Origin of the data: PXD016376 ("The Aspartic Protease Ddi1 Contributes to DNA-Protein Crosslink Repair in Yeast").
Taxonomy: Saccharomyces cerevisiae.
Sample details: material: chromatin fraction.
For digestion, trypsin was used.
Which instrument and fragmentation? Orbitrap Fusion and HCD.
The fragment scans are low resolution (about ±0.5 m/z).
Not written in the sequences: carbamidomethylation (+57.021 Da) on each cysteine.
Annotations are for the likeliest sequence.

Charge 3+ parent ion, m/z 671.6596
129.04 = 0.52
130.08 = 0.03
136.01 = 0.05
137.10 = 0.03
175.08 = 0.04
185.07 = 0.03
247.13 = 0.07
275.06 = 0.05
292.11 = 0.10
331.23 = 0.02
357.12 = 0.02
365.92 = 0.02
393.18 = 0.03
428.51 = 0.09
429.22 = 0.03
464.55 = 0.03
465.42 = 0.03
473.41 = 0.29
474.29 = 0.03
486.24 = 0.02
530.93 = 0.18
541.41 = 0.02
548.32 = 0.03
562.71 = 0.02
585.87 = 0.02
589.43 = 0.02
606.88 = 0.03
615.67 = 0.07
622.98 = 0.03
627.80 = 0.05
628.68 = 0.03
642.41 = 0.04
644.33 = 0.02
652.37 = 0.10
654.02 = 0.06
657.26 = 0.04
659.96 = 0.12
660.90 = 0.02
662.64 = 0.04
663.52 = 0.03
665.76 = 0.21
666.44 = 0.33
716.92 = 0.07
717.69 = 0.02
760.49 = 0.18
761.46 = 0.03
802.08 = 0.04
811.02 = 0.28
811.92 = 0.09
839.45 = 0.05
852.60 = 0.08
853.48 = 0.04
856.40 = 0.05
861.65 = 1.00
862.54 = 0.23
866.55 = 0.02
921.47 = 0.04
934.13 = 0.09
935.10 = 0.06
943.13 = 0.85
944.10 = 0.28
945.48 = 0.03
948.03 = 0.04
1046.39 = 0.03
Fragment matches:
ion	m/z
y1 +R	175.08
y2 +R	331.23
y8	945.48
y8^2+	473.41
y9^2+ +D	530.93
y11^2+ +QD	652.37
y12^2+ +E	716.92
y13^2+ +S	760.49
y14^2+ +T	811.02
y15^2+ +T	861.65
y16^2+ +Y	943.13
b2 +KY	292.11
b3 +T	393.18
y15-18^2+	852.60
y16-18^2+	934.13
precursor-18^3+	665.76
immonium Y	136.01
ID: KYTTSEQDDQSATINRR (almost certain)
PTMs: none
Calculated monoisotopic mass: 2011.9559 Da
Matched intensity: 54%
Backbone bonds with an ion: 10 of 16
Source protein: General negative regulator of transcription subunit 1 (CDC39, P25655)
Protein positions: 2084-2100
Protein's organism: Saccharomyces cerevisiae
Order taken from the database: Q7-D8, Q10-N15